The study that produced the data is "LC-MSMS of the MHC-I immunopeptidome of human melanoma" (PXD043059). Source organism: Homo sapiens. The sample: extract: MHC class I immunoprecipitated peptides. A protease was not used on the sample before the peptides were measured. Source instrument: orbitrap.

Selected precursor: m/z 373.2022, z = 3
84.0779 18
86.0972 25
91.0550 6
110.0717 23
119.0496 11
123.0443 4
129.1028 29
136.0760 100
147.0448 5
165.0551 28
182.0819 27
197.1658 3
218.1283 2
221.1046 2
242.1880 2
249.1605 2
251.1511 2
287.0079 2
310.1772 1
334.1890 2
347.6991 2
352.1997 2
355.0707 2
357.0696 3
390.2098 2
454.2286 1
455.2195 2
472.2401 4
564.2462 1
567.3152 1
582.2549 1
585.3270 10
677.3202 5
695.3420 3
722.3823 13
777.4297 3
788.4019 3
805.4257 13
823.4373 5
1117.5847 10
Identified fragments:
| m/z | ion |
|---|---|
| 86.0972 | immonium L/I |
| 110.0717 | immonium H |
| 136.0760 | immonium Y |
| 182.0819 | y1 |
| 242.1880 | b2 |
| 251.1511 | internal LH |
| 334.1890 | internal LHT-H2O |
| 352.1997 | internal LHT |
| 454.2286 | b4-H2O |
| 455.2195 | b4-NH3 |
| 472.2401 | b4 |
| 567.3152 | b5-H2O |
| 585.3270 | b5 |
| 722.3823 | b6 |
| 805.4257 | b7-H2O |
| 823.4373 | b7 |
Proposed peptides:
1. KLDDLHTLY, probability 0.99
Chemical formula: C51H80N12O16
Calculated mass: 1116.5815 Da
Precursor error: +2.9 ppm
Cleavages seen: 6 of 8
Species: Homo sapiens
Measured neutral mass: 1116.585 Da
Stretches of unproven order: K1-L2